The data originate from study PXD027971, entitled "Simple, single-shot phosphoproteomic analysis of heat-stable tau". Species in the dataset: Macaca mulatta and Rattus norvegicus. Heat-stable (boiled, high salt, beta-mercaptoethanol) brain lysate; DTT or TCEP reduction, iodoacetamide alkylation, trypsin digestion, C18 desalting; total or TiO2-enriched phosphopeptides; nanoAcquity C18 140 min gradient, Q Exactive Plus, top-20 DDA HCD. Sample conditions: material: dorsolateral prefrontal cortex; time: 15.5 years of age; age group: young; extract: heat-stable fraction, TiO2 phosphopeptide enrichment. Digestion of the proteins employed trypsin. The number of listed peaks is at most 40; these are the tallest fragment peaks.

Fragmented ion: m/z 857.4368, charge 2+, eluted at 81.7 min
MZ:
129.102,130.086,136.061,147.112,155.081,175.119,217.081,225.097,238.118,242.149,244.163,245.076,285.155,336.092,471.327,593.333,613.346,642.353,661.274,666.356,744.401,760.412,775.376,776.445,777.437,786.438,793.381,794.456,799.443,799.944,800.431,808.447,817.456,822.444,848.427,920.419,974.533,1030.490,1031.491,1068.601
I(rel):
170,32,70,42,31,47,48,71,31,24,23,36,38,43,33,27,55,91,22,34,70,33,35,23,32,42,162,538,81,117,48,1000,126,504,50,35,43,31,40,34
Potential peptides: {"SRTPSLPT[Phospho]PPAREPK": "90%"}
Modified residues: phosphorylation on T8; Elemental formula: C71H121N22O25P; Calculated monoisotopic mass: 1712.8611 Da; Matched intensity: 64%; Cleavages seen: 4 of 14; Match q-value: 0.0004; From protein: Microtubule-associated protein tau (MAPT, P57786); Position in protein: 228-242; Measured neutral mass: 1712.859 Da; Order not fixed by the main ion series: S1-L6, P7-T8, P9-E13
Ion assignments: 129.10 = y1-H2O; 130.09 = y1-NH3; 147.11 = y1; 244.16 = y2; 642.35 = b6; 775.38 = b14-H2O²⁺; 776.45 = y7-H2O; 794.46 = y7; 808.45 = precursor-H3PO4²⁺; 822.44 = b8-H3PO4; 848.43 = precursor-H2O²⁺; 920.42 = b8; 974.53 = y9-H3PO4